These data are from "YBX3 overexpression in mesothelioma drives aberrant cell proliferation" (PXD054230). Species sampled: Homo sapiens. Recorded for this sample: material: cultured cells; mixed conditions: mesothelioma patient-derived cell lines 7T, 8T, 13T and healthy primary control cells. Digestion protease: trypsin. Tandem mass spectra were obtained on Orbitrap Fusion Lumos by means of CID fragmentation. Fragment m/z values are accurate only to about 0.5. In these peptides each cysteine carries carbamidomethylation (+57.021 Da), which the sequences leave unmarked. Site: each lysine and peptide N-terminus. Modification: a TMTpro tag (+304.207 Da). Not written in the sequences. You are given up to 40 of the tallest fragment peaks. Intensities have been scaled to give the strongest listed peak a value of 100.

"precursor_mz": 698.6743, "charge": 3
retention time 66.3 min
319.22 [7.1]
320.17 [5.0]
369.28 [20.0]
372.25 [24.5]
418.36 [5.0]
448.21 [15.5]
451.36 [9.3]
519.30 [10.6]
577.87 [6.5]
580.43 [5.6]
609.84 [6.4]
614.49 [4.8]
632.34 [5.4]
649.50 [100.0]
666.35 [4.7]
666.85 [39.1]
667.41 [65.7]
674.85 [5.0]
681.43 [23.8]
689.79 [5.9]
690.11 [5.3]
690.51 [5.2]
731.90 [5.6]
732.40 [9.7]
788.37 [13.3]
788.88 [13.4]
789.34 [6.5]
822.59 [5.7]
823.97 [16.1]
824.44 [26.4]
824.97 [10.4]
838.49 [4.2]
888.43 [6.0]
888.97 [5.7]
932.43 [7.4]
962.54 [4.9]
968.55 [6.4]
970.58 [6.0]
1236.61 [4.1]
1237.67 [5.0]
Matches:
1) ILGENEEEEDLAESGR - probable, 90%
Modifications: only the fixed ones | Calculated monoisotopic mass: 2093.0085 Da | Precursor error: -3.6 ppm | Neutral mass: 2093.001 Da
Ion assignments: b12 2+ (823.97); y4 (448.21); b11 2+ (788.88); y5 (519.30); y3 (319.22); b8 2+ (609.84); b13 2+ (888.43); b10 2+ (731.90); b1 (418.36); y6-H2O (614.49)